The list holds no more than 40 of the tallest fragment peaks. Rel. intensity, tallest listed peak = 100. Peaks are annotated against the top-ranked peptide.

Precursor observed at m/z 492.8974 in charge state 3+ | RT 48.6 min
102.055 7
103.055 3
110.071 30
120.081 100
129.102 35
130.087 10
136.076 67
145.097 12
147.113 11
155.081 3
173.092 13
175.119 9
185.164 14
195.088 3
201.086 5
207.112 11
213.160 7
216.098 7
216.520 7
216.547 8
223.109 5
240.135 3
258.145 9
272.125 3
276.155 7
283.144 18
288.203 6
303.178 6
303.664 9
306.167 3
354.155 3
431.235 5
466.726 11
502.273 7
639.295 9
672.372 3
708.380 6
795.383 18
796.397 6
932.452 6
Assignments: y1 (147.113), y2 (276.155), y5 (639.295), y7 (795.383), y8 (932.452), y8²⁺ (466.726), y1-H2O (129.102), y1-NH3 (130.087), y2-H2O (258.145), a2 (283.144), int. HG (195.088), imm. E (102.055), imm. H (110.071), imm. F (120.081), imm. Y (136.076)
Match: FYAYHGVFSEEK
Reliability: fairly confident, 90%
Mods: none | Precursor error: -1.2 ppm | Matched intensity: 67% | Protein: 7,8-dihydroneopterin aldolase (folB, A0AAX1K401) | Position in protein: 11-22 | Species: Streptococcus mutans | Measured neutral mass: 1475.670 Da | Order not fixed by the main ion series: F1-Y4, G6-V7, F8-E10

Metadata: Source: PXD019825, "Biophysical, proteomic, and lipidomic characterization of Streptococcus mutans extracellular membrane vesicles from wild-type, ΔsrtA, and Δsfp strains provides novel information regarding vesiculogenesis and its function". The sample under study is from Streptococcus mutans serotype C. Protease for the digest: trypsin. Acquisition was done on Q Exactive HF.